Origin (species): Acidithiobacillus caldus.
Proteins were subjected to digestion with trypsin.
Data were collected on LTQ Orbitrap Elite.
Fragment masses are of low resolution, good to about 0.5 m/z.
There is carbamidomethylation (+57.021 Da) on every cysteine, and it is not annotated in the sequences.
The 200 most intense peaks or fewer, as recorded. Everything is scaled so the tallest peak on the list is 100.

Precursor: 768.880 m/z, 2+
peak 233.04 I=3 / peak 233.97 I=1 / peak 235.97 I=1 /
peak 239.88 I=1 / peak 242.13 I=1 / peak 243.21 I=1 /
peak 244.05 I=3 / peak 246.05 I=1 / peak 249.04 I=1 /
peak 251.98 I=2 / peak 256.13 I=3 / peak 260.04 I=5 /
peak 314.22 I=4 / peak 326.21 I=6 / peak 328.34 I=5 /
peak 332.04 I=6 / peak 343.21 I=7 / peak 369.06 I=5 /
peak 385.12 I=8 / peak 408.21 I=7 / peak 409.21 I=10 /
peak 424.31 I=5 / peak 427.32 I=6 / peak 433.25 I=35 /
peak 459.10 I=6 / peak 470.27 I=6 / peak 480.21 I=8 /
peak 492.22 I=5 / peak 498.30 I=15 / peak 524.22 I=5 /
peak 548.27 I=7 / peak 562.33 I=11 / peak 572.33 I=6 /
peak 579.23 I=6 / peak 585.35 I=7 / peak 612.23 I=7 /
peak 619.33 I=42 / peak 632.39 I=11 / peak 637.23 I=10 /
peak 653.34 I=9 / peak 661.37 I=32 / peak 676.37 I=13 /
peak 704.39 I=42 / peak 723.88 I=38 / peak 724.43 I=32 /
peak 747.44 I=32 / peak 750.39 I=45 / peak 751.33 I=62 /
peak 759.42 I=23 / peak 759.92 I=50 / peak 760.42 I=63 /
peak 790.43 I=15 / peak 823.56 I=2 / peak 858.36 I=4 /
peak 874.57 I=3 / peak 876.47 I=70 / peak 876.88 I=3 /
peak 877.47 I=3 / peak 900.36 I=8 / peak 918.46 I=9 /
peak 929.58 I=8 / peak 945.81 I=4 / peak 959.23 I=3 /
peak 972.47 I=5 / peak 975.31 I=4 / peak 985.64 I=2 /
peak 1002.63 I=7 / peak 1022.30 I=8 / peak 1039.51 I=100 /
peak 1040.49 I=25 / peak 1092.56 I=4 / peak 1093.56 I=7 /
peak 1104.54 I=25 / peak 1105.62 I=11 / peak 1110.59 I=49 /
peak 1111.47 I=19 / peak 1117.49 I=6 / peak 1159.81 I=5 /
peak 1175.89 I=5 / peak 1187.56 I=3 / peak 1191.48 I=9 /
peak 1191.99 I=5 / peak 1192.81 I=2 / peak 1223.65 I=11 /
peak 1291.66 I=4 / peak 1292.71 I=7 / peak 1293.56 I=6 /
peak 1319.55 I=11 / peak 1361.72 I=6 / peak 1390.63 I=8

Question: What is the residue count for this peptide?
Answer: Peptide length = 14 residues.

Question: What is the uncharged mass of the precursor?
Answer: Multiplying (m/z − 1.00728) by 2 gives a neutral mass of 1535.745 Da.

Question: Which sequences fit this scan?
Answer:
- LAELAYEQGESQAK, probability 0.99

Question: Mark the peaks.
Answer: 1039.51 y9, 876.47 y8, 759.92 precursor-H2O++, 1110.59 y10, 619.33 y6, 433.25 y4, 747.44 y7, 661.37 b6, 1040.49 y9 isotope, 1104.54 b10, 1111.47 y10 isotope, 498.30 b5, 790.43 b7, 1319.55 b12, 562.33 y5, 1223.65 y11, 1105.62 b10 isotope, 409.21 b4-H2O, 918.46 b8, 1191.48 b11, 1390.63 b13, 480.21 b5-H2O, 1093.56 y10-NH3, 470.27 a5, 427.32 b4, 858.36 y8-H2O, 314.22 b3, 1092.56 y10-H2O, 1291.66 a12

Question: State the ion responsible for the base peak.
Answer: The ion observed at m/z 1039.51 is y9. It represents the last 9 residues (YEQGESQAK), charge 1+.

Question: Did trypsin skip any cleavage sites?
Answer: No site was missed.